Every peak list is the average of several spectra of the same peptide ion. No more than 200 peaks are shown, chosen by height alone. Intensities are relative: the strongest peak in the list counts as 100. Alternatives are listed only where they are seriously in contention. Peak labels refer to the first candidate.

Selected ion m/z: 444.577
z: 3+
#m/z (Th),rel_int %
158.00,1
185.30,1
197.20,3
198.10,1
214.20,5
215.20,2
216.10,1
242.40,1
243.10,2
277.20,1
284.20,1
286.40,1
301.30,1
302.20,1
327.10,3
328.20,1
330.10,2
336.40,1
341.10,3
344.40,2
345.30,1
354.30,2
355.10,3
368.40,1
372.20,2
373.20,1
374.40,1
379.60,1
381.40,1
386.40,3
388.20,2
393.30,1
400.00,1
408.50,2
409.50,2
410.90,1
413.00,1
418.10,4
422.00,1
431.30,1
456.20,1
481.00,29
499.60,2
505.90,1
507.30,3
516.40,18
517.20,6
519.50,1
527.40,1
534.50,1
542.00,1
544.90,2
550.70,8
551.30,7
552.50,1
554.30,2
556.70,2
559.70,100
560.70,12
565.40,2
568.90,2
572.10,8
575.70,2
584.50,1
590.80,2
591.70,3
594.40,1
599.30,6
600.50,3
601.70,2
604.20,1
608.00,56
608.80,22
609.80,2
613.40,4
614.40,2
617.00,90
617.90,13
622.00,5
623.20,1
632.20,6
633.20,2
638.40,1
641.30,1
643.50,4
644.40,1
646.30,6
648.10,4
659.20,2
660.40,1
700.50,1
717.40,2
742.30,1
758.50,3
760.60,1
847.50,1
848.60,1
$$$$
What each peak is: 559.70 (y10^2); 617.00 (y11^2); 608.00 (y11-H2O^2); 481.00 (y8^2); 516.40 (y9^2); 550.70 (y10-H2O^2); 572.10 (b6); 632.20 (y5); 214.20 (b2); 355.10 (b4-NH3); 633.20 (y5 M+1)
Peptide candidates:
- VNSALSKDEQIK [99%]
Mods: none
Theoretical neutral mass: 1330.7092 Da
Matched intensity: 62%
Backbone bonds with an ion: 6 of 11
Protein's organism: Escherichia coli
Residues the ladder does not order: L5-S6, D8-K12

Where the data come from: The specimen is from Escherichia coli. Peptides were fragmented with CID. Expect fragment mass errors of up to 0.5 m/z.